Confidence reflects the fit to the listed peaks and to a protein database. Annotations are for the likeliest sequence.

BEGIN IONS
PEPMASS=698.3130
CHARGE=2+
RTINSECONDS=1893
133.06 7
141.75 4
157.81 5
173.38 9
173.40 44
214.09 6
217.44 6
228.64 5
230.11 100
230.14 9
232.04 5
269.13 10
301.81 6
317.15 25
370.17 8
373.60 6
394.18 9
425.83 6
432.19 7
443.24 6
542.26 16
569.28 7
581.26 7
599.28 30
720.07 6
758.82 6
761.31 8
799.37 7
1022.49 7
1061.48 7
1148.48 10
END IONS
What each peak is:
230.11 y2
599.28 y7
317.15 y3
542.26 y6
269.13 b4-18
1148.48 b13-18
370.17 y4-18
133.06 y1
432.19 b5-18
799.37 y9
581.26 y7-18
1061.48 b12-18
Candidate: GGTAYFAEGPGASPN, probability 90%
Mods: none
Elemental formula: C61H86N16O22
Monoisotopic mass: 1394.6103 Da
Precursor error: +0.9 ppm
Matched intensity: 60%
Bond coverage: 6 of 14
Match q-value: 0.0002
Measured neutral mass: 1394.611 Da
Order taken from the database: G1-F6, A7-E8, P10-A12

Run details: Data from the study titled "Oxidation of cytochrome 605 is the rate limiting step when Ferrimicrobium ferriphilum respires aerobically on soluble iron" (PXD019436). The sample under study is from Ferrimicrobium acidiphilum DSM 19497. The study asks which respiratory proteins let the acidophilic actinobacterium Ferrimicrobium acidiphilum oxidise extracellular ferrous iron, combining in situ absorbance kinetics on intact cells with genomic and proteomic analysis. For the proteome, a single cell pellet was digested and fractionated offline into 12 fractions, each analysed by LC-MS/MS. Experimental condition: run type: fraction series; strain: DSM 19497; material: cells; fraction: basic reverse phase fraction 05. The proteins had been digested by trypsin. Run on Orbitrap Fusion, fragmented with HCD.